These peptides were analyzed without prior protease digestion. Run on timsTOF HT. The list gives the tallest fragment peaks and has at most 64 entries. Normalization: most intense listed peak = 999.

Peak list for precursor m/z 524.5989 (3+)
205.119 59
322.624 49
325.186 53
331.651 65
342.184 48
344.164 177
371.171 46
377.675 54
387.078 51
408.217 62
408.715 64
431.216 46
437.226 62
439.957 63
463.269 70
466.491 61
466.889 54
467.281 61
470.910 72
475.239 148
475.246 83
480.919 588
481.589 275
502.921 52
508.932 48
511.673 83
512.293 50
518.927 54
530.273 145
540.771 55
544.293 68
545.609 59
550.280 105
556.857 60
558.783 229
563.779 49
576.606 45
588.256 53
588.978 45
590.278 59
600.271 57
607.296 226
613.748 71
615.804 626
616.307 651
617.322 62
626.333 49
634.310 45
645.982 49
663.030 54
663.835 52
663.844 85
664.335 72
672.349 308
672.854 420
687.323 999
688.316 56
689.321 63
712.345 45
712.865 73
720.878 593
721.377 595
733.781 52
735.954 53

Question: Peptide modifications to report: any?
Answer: No reportable modification.

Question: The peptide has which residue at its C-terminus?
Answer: It is arginine (R).

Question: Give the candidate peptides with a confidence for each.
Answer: MPINGPFKPDHYR (99%)

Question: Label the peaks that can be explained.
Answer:
* 325.186 = int. PIN
* 342.184 = b3
* 344.164 = y5(2+)
* 408.217 = y6(2+)
* 408.715 = y6(2+) 13C
* 475.239 = y3
* 480.919 = y12(3+)
* 518.927 = parent-17(3+)
* 530.273 = y8(2+)
* 558.783 = y9(2+)
* 607.296 = y10-17(2+)
* 615.804 = y10(2+)
* 616.307 = y10(2+) 13C
* 626.333 = int. PINGPF
* 663.835 = y11-17(2+)
* 664.335 = y11-17(2+) 13C
* 672.349 = y11(2+)
* 672.854 = y11(2+) 13C
* 687.323 = y5
* 720.878 = y12(2+)
* 721.377 = y12(2+) 13C